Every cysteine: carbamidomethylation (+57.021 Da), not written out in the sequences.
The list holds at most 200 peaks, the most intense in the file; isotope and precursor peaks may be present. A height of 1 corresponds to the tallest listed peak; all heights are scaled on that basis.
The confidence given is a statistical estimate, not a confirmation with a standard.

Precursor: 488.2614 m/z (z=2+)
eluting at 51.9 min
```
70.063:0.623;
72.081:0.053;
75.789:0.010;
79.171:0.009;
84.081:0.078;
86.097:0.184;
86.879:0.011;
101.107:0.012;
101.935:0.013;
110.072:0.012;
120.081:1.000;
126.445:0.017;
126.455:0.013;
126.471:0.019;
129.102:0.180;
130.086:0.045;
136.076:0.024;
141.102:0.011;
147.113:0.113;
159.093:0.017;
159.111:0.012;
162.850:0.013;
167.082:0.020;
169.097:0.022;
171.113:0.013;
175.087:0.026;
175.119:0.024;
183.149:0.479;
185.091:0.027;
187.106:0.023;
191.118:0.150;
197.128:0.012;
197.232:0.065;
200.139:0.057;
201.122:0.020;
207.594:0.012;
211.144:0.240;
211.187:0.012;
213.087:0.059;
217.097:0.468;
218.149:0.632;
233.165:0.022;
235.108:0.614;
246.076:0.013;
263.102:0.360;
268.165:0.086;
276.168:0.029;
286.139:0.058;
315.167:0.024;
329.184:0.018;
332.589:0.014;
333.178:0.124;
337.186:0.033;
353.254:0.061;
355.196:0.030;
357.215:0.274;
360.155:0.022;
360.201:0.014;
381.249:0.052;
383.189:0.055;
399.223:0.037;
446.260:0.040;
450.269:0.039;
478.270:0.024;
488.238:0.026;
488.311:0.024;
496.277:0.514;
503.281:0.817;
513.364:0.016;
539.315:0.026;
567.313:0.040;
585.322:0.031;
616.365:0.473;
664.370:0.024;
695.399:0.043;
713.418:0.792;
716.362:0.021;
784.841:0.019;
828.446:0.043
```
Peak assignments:
147.113,y1 +K
218.149,y2 +A
333.178,y3 +D
446.260,y4 +L
503.281,y5 +G
616.365,y6 +L
713.418,y7 +P
357.215,y7^2
828.446,y8 +D
263.102,b2 +FD
360.155,b3 +P
129.102,y1-18
130.086,y1-17
200.139,y2-18
201.122,y2-17
315.167,y3-18
235.108,a2
171.113,int. LG
183.149,int. PL-28
185.091,int. DP-28
211.144,int. PL
213.087,int. DP
268.165,int. PLG
286.139,int. GLD
381.249,int. PLGL
383.189,int. DPLG
399.223,int. LGLD
496.277,int. PLGLD
567.313,int. PLGLDA
70.063,immonium P
84.081,immonium K-17
86.097,immonium L/I
101.107,immonium K
120.081,immonium F
Proposed peptide: FDPLGLDAK (confident)
Chemical formula: C45H70N10O14; Monoisotopic mass: 974.5073 Da; Error: +1.0 ppm; Bond coverage: 8 of 8; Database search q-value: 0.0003; Protein's organism: Sordaria macrospora; Cleavage: one end was not made by the enzyme

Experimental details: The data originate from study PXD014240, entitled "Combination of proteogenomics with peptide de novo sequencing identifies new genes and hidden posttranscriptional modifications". Origin (species): Sordaria macrospora. Proteins were subjected to digestion with trypsin.